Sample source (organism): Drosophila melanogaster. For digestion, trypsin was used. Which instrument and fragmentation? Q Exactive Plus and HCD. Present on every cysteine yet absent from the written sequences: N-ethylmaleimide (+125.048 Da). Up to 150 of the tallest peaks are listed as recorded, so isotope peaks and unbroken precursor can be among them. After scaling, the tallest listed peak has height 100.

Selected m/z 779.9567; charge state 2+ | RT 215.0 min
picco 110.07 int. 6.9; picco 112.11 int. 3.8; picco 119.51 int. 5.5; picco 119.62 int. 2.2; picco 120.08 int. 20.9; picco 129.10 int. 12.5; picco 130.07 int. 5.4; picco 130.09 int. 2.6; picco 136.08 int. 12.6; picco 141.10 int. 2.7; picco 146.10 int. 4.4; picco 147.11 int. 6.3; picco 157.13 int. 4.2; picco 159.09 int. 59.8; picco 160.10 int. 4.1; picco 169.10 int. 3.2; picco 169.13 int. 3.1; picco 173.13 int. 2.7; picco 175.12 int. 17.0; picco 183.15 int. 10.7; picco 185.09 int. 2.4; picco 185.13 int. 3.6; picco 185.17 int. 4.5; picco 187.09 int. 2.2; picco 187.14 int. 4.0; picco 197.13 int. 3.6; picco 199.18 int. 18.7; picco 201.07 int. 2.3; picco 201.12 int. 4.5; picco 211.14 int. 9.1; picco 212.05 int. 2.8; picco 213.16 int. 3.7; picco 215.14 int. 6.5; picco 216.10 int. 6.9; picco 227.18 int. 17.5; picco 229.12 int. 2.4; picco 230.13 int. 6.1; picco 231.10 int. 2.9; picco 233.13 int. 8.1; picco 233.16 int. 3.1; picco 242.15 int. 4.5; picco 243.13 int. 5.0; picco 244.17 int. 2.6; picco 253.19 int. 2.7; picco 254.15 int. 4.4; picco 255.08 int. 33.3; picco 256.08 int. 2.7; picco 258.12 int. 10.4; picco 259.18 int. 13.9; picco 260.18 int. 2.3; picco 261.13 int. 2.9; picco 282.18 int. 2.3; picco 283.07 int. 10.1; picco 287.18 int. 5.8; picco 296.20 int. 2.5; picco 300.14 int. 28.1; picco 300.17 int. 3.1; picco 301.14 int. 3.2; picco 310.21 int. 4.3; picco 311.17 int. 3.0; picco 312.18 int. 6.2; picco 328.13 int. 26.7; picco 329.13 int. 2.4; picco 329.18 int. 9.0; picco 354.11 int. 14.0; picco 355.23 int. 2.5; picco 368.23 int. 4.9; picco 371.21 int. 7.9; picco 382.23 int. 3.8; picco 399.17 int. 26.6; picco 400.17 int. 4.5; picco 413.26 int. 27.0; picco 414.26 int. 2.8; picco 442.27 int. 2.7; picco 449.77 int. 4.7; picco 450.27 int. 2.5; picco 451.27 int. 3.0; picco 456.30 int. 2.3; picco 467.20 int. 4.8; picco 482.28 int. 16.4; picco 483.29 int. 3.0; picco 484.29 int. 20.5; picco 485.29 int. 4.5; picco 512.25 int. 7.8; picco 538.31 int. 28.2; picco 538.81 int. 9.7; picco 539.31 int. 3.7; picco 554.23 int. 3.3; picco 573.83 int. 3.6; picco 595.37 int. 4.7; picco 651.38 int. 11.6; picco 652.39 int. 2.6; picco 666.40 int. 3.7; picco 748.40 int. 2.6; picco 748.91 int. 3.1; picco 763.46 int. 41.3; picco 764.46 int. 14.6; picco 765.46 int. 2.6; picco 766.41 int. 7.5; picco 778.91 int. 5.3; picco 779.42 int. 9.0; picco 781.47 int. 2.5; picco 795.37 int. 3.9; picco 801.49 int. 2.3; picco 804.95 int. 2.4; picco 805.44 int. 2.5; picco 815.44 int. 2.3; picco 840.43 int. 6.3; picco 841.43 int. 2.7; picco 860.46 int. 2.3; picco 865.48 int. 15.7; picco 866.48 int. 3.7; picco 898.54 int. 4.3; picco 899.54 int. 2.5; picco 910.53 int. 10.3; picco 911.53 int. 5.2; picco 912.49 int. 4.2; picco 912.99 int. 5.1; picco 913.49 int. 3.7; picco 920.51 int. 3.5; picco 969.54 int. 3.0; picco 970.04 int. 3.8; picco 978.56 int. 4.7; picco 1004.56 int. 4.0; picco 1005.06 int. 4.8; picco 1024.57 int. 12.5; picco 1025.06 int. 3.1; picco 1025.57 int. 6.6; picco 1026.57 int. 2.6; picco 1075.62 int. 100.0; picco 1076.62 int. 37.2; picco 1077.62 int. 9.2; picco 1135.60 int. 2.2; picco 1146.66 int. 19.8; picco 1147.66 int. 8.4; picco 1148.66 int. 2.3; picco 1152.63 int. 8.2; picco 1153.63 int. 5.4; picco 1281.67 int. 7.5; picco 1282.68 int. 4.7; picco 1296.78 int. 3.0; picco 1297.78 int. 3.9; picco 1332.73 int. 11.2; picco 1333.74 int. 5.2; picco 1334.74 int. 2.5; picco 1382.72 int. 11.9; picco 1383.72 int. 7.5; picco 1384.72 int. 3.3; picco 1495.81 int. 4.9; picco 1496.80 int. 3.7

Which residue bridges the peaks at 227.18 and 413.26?
The observed gap, 186.08, agrees with the residue mass of tryptophan (W), 186.08.

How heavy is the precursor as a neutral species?
Evaluating 2 × (m/z − 1.00728) gives 1557.899 Da.

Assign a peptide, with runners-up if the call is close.
LLWAPIVDSLYIR - firm

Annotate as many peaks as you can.
136.08: imm Y; 159.09: imm W; 160.10: imm W M+1; 175.12: y1; 199.18: a2; 227.18: b2; 282.18: int(API); 310.21: int(PIV); 371.21: int(LWA); 413.26: b3; 414.26: b3 M+1; 451.27: y3; 456.30: a4; 484.29: b4; 485.29: b4 M+1; 538.31: y9^2+; 538.81: y9^2+ M+1; 539.31: y9^2+ M+2; 573.83: y10^2+; 651.38: y5; 652.39: y5 M+1; 748.40: y6-H2O; 766.41: y6; 865.48: y7; 866.48: y7 M+1; 978.56: y8; 1075.62: y9; 1076.62: y9 M+1; 1077.62: y9 M+2; 1146.66: y10; 1147.66: y10 M+1; 1148.66: y10 M+2; 1332.73: y11; 1333.74: y11 M+1; 1334.74: y11 M+2

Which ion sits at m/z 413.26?
For m/z 413.26, the assignment is b3: the first 3 residues (LLW), charge 1+.

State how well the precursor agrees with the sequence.
m/z calculated: 779.9532. Resulting error: +4.5 ppm.

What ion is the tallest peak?
The ion y9 gives the peak at m/z 1075.62; it corresponds to the last 9 residues (PIVDSLYIR), charge 1+.